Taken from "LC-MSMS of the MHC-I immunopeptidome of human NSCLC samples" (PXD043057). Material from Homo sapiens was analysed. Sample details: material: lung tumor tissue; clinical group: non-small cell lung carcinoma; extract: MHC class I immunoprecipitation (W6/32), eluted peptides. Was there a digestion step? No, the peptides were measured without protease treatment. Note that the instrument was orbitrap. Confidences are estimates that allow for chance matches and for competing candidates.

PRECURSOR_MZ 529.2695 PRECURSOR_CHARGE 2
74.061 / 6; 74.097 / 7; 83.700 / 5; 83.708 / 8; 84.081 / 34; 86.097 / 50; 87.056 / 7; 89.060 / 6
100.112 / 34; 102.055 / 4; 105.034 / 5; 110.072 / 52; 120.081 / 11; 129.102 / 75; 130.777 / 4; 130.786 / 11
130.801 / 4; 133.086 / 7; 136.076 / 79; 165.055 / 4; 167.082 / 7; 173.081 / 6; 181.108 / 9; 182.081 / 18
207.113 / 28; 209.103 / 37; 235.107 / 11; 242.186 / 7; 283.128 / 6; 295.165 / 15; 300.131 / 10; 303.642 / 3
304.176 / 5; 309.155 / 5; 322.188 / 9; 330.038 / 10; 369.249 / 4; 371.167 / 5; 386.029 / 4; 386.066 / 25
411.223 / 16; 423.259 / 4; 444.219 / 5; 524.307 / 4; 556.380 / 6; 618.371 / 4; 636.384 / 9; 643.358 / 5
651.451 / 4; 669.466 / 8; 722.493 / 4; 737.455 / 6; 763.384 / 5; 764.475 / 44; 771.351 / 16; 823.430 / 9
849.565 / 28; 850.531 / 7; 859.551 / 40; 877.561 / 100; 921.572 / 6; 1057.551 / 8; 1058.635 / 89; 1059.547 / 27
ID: YANNAIKTY, confident
Modified residues: none
Elemental formula: C48H72N12O15
Theoretical neutral mass: 1056.5240 Da
Precursor error: +0.4 ppm
Share of listed intensity explained: 26%
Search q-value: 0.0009
Species: Homo sapiens
Stretches of unproven order: Y1-A2, N3-A5
Assigned peaks: 182.081 y1, 283.128 y2, 411.223 y3, 524.307 y4, 823.430 y7, 235.107 b2, 207.113 a2, 300.131 ANN internal, 371.167 ANNA internal, 74.061 T immonium, 84.081 K-NH3 immonium, 86.097 L/I immonium, 87.056 N immonium, 136.076 Y immonium
Probable co-eluting peptide: HAIKSVKIY, 2+, precursor 529.82. Ions: 209.103 b2, 295.165 y2, 322.188 b3, 423.259 y3, 636.384 b6, 737.455 y6, 764.475 b7, 877.561 b8, 921.572 y8